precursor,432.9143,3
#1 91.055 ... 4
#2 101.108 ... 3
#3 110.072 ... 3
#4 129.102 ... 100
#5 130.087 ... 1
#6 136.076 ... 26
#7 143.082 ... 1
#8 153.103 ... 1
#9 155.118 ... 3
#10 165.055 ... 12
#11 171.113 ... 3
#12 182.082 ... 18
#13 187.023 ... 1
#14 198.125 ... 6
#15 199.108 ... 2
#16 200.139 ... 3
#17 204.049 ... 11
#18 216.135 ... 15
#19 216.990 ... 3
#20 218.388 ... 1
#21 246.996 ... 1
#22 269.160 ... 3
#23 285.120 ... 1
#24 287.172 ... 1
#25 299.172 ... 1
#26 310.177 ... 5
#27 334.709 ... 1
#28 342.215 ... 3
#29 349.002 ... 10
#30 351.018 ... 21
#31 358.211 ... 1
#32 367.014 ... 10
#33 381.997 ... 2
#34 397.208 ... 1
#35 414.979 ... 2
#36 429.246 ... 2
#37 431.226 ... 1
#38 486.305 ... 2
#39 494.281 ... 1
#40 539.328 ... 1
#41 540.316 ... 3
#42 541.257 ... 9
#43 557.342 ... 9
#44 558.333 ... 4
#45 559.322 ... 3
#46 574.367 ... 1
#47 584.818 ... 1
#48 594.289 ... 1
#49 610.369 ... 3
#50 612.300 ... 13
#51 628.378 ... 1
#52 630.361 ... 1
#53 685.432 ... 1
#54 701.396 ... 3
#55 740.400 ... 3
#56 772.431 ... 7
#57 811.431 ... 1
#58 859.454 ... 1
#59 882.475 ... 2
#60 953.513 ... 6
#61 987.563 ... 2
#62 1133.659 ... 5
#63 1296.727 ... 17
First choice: KSKAAAKAGSSKY [very strong, 99%]
Molecular formula: C56H97N17O18
Calculated monoisotopic mass: 1295.7197 Da
Error: +1.0 ppm
From protein: Leucine--tRNA ligase, cytoplasmic (LARS1, Q9P2J5)
Position in protein: 144-156
Organism: Homo sapiens
Order not shown by the fragments: G9-S10
Interpreted peaks: a1 at 101.108, imm. Y at 136.076, y1 at 182.082, b2-H2O at 198.125, y3^2 at 199.108, b2 at 216.135, int(SKA-H2O) at 269.160, int(SKA) at 287.172, y2 at 310.177, b7-NH3^2 at 334.709, int(KAAA) at 342.215, int(SKAA) at 358.211, y3 at 397.208, b5 at 486.305, b11^2 at 494.281, b6-H2O at 539.328, b6-NH3 at 540.316, y5 at 541.257, b6 at 557.342, b12^2 at 558.333, y12^2 at 584.818, y6-H2O at 594.289, y6 at 612.300, b7 at 685.432, y7 at 740.400, y8 at 811.431, y9 at 882.475, y10 at 953.513, b11 at 987.563, precursor at 1296.727

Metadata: The analysed material came from Homo sapiens. Sample conditions: extract: MHC class I immunoprecipitated peptides. These peptides were analyzed without prior protease digestion. Instrument: orbitrap.